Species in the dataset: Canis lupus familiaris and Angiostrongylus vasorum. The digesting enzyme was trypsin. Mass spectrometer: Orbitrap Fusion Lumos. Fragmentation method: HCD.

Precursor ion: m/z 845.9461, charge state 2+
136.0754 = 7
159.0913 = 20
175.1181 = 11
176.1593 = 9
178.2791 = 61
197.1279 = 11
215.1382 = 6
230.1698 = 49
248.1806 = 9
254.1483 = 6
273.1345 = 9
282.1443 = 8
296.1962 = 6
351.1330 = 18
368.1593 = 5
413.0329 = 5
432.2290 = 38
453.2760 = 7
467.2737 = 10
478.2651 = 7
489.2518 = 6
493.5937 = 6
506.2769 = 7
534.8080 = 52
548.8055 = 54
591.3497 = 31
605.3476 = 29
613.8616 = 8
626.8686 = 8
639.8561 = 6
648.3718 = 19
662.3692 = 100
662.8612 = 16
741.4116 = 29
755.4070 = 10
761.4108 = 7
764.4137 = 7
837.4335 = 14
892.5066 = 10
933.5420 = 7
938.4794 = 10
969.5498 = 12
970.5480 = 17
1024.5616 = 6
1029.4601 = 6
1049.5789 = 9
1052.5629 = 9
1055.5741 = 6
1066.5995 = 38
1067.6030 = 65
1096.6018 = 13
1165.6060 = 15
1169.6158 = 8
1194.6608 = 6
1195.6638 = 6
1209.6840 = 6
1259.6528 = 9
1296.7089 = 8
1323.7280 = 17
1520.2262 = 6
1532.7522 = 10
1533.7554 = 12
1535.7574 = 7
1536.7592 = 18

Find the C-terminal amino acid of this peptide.
Tyrosine, i.e. Y.

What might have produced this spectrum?
#1 (+229.16)-SDGK(+229.16)SYLNWY [confident, 99%]

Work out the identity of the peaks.
136.0754 (Y immonium) | 159.0913 (W immonium) | 230.1698 (tag ion) | 368.1593 (y2) | 432.2290 (b2) | 467.2737 (b5²⁺) | 489.2518 (b3) | 548.8055 (b6²⁺) | 605.3476 (b7²⁺) | 662.3692 (b8²⁺) | 755.4070 (b9²⁺) | 837.4335 (parent-NH3²⁺) | 933.5420 (b5) | 1096.6018 (b6) | 1209.6840 (b7) | 1259.6528 (y8) | 1323.7280 (b8)

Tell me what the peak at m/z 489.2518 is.
The peak at m/z 489.2518 comes from b3, that is, the first 3 residues (SDG), charge 1+.

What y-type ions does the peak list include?
y2 and y8.

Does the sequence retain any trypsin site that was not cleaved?
Count: 1. Location: after K4.

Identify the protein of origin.
Ig-like domain-containing protein (A0A8C0SLK7, Canis lupus), residues 52 to 61 (shared; other genes: 2).